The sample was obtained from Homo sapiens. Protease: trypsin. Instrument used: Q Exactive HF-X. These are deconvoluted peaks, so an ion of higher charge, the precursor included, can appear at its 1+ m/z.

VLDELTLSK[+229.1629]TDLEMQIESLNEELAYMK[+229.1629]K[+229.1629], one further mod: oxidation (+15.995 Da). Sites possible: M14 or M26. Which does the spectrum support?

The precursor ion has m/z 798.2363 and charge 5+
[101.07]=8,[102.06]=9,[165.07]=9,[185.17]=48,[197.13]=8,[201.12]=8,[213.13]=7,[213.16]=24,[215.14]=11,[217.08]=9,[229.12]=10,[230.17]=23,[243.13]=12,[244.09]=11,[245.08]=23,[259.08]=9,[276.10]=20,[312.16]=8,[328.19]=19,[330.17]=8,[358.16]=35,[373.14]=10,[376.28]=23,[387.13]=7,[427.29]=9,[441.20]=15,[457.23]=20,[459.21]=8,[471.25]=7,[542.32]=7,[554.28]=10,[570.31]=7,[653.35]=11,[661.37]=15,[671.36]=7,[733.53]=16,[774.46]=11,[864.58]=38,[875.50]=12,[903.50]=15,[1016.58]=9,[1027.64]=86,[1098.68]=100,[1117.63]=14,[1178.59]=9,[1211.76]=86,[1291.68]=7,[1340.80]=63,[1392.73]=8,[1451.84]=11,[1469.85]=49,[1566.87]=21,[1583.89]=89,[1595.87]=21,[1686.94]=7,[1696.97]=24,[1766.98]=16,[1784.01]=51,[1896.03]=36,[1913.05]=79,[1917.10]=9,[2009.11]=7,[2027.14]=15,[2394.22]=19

The modification resides on M14; written in full, VLDELTLSK[+229.1629]TDLEM[+15.9949]QIESLNEELAYMK[+229.1629]K[+229.1629]. The evidence from y4 at 1027.64, y5 at 1098.68 and y9 at 1583.89 fits M14 and not M26.

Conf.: 0.99
Identified fragments: 1098.68 y5, 1583.89 y9, 1027.64 y4, 1211.76 y6, 1913.05 y12, 1340.80 y7, 1784.01 y11, 1469.85 y8, 185.17 a2, 864.58 y3, 1896.03 y12-17, 358.16 int(LDE), 1696.97 y10, 213.16 b2, 245.08 int(DE), 230.17 tag ion, 376.28 y1, 1566.87 y9-17, 276.10 int(M[+15.9949]Q), 457.23 b4, 328.19 b3, 1766.98 y11-17, 733.53 y2, 661.37 int(SK[+229.1629]TD), 243.13 int(EL), 653.35 b6-18, 244.09 int(NE), 215.14 int(LT), 1451.84 y8-18, 373.14 int(NEE), 229.12 int(LD), 217.08 int(TD), 102.06 imm E, 101.07 imm Q, 459.21 int(DELT), 330.17 int(TDL), 197.13 int(LT-18), 201.12 int(LS), 312.16 int(TDL-18), 570.31 b5, 471.25 int(LDEL), 2009.11 y13-17, 1686.94 b13, 671.36 b6, 542.32 a5